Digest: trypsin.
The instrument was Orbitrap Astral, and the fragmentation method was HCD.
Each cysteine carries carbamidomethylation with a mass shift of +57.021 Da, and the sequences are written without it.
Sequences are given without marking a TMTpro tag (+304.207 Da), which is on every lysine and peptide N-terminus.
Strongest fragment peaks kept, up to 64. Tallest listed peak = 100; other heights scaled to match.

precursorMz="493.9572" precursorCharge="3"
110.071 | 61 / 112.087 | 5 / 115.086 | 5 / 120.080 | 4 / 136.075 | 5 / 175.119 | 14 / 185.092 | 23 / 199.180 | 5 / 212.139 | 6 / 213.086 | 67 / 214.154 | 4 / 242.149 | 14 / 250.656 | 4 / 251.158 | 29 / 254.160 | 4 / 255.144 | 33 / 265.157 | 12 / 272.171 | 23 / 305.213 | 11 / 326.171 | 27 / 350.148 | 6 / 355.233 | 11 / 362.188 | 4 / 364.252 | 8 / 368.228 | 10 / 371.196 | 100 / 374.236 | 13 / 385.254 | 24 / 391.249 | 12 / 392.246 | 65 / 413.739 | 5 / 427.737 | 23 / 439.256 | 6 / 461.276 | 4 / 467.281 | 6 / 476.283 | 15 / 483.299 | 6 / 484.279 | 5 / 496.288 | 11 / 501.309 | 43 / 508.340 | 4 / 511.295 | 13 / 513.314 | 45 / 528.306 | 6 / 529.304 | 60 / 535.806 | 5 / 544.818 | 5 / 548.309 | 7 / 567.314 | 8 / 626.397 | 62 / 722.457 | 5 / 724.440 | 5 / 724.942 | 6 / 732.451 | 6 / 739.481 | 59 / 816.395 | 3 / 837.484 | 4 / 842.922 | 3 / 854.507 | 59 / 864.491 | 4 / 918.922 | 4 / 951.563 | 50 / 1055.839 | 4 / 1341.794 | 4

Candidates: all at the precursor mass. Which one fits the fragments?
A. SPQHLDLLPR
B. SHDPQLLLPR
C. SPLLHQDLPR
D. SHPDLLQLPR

Final answer: D, SHPDLLQLPR. The number of matched b and y ions is 7 for A, 12 for B, 7 for C and 17 for D.

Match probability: 99%
Annotated peaks: 175.12 y(1) | 272.17 y(2) | 385.25 y(3) | 513.31 y(4) | 626.40 y(5) | 739.48 y(6) | 854.51 y(7) | 951.56 y(8) | 476.28 y(8)^2 | 544.82 y(9)^2 | 392.25 b(1) | 529.30 b(2) | 265.16 b(2)^2 | 371.20 b(4)^2 | 427.74 b(5)^2 | 484.28 b(6)^2 | 548.31 b(7)^2 | 254.16 y(2)-H2O | 255.14 y(2)-NH3 | 368.23 y(3)-NH3 | 496.29 y(4)-NH3 | 722.46 y(6)-NH3 | 837.48 y(7)-NH3 | 467.28 y(8)-H2O^2 | 535.81 y(9)-H2O^2 | 511.30 b(2)-H2O | 362.19 b(4)-H2O^2 | 364.25 a(1) | 501.31 a(2) | 185.09 int(PD-CO) | 213.09 int(PD) | 214.15 int(LQ-CO) | 242.15 int(LQ) | 326.17 int(PDL) | 355.23 int(LLQ) | 439.26 int(PDLL) | 567.31 int(PDLLQ) | 110.07 imm. H | 112.09 imm. R-NH3 | 305.21 whole tag